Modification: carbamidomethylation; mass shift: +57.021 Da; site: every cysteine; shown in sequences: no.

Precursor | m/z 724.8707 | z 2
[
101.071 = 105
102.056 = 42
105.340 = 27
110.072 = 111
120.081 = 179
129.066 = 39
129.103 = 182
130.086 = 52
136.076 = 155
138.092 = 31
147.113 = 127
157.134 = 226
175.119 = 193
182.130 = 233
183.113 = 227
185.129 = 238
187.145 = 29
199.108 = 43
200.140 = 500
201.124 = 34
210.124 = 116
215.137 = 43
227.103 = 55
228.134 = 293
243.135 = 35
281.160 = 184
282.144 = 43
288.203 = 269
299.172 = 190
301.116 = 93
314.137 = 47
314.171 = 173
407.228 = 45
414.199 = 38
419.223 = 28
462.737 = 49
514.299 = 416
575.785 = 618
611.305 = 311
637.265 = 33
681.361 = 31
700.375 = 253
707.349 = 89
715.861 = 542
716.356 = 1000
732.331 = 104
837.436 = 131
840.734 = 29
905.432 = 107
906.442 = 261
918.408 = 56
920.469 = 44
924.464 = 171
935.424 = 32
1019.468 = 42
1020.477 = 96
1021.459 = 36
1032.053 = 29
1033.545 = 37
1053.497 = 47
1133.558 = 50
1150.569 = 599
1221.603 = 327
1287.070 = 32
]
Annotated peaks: y1 at 175.12 | y2 at 288.20 | y4 at 514.30 | y5 at 700.38 | y6 at 837.44 | y6^2 at 419.22 | y7 at 924.46 | y7^2 at 462.74 | y9 at 1150.57 | y9^2 at 575.79 | y10 at 1221.60 | y10^2 at 611.31 | b2 at 228.13 | b3 at 299.17 | b2-H2O at 210.12 | b3-H2O at 281.16 | b3-NH3 at 282.14 | b7-NH3 at 732.33 | b8-NH3 at 918.41 | a1 at 101.07 | a2 at 200.14 | parent-H2O^2 at 715.86 | parent-NH3^2 at 716.36 | internal-PE-CO at 199.11 | internal-EL-CO at 215.14 | internal-PE at 227.10 | internal-EL at 243.14 | internal-PES at 314.14 | imm E at 102.06 | imm H at 110.07
Peptide: QVAPESHWPELR (confidence 99%)
Molecular formula: C65H97N19O19
Precursor error: +4.2 ppm
Explained intensity: 69%
Bond coverage: 8 of 11
Protein match: Diphosphomevalonate decarboxylase (MVD, P53602)
Protein positions: 185-196
Species: Homo sapiens
Order not fixed by the main ion series: Q1-V2, P4-E5, P9-E10

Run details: organism=Homo sapiens. Enzymatic digestion was performed using trypsin. Dissociation method: HCD.